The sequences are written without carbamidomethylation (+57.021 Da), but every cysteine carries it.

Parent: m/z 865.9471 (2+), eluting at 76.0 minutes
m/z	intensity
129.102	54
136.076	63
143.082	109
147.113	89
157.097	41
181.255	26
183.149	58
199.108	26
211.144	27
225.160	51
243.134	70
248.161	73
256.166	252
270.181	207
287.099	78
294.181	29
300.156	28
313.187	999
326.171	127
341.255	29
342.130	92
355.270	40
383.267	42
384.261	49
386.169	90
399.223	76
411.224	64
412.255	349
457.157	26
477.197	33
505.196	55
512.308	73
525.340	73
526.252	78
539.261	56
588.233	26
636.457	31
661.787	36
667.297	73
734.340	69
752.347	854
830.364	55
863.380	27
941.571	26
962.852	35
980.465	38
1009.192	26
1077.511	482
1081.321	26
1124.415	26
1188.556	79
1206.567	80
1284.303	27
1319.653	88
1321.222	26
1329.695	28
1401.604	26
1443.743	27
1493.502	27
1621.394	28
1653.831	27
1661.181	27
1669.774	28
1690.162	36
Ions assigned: 147.113 (y1+); 248.161 (y2+); 411.224 (y3+); 526.252 (y4+); 752.347 (y6+); 980.465 (y8+); 1077.511 (y9+); 539.261 (y9++); 143.082 (b1+); 256.166 (b2+); 313.187 (b3+); 412.255 (b4+); 525.340 (b5+); 129.102 (y1-H2O+); 734.340 (y6-H2O+); 384.261 (a4+); 157.097 (internal-GV); 183.149 (internal-PL-CO); 211.144 (internal-PL); 243.134 (internal-LE); 270.181 (internal-IGV); 326.171 (internal-PLD); 342.130 (internal-DPE); 383.267 (internal-IGVL); 399.223 (internal-GVLE); 457.157 (internal-DPED); 505.196 (internal-PEDY); 667.297 (internal-PLDPED); 136.076 (imm(Y))
Match: [Carbamyl]-VIGVLEPLDPEDYTK [99%]
Molecular formula: C78H123N17O27
Calculated mass: 1729.8774 Da
Precursor error: +1.3 ppm
Bonds covered: 12 of 14
Source protein: Elongation factor G, mitochondrial (GFM1, Q96RP9)
Protein positions: 552-566
Taxon: Homo sapiens
Precursor neutral mass: 1729.880 Da

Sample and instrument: The sample under study is from Homo sapiens. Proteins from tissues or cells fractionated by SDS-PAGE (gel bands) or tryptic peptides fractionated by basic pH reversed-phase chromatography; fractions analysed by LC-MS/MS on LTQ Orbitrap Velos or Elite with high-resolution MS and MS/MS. Recorded for this sample: clinical group: histologically normal; time: adult; material: monocytes; extract: basic reversed-phase peptide fractionation; method: basic reversed-phase fractionation, LTQ Orbitrap Elite; fraction: 11. Proteolytic enzyme: trypsin. Acquired with HCD fragmentation.